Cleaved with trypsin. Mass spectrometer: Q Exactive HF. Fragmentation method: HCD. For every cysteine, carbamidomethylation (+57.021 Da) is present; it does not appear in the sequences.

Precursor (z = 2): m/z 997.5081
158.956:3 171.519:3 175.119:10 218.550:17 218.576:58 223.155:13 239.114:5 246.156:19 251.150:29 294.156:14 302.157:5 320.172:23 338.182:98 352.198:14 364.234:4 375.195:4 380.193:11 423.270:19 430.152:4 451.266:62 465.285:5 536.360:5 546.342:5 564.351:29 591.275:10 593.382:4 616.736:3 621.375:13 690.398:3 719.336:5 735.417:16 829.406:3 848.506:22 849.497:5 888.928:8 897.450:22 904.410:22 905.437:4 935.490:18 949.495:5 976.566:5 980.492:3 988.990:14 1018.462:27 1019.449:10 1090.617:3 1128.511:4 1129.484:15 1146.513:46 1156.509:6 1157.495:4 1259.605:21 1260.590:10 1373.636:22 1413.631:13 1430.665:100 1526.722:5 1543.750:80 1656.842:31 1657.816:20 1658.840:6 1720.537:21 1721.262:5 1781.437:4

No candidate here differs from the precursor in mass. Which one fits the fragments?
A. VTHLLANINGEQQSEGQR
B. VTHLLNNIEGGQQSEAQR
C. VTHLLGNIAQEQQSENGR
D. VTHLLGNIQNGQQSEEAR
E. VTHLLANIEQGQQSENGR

Option D, VTHLLGNIQNGQQSEEAR. The matched b and y ions number 10 for A, 8 for B, 14 for C, 22 for D and 8 for E.

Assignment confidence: firm, 99%
Assigned peaks: 1430.665 y13+; 338.182 b3+; 1543.750 y14+; 451.266 b4+; 1146.513 y10+; 1656.842 y15+; 564.351 b5+; 251.150 internal HL; 1018.462 y9+; 320.172 b3-H2O+; 904.410 y8+; 897.450 y16++; 1373.636 y12+; 848.506 b8+; 1259.605 y11+; 423.270 a4+; 246.156 y2+; 735.417 b7+; 1129.484 y10-NH3+; 988.990 prec-NH3++; 352.198 internal THL; 223.155 internal HL-CO; 1413.631 y13-NH3+; 621.375 b6+; 175.119 y1+; 591.275 y5+; 888.928 y16-NH3++; 719.336 y6+; 1526.722 y14-NH3+; 465.285 internal THLL; 239.114 internal TH; 546.342 b5-H2O+; 536.360 a5+; 976.566 b9+; 375.195 y3+; 364.234 internal HLL; 1128.511 y10-H2O+; 593.382 a6+; 1090.617 b10+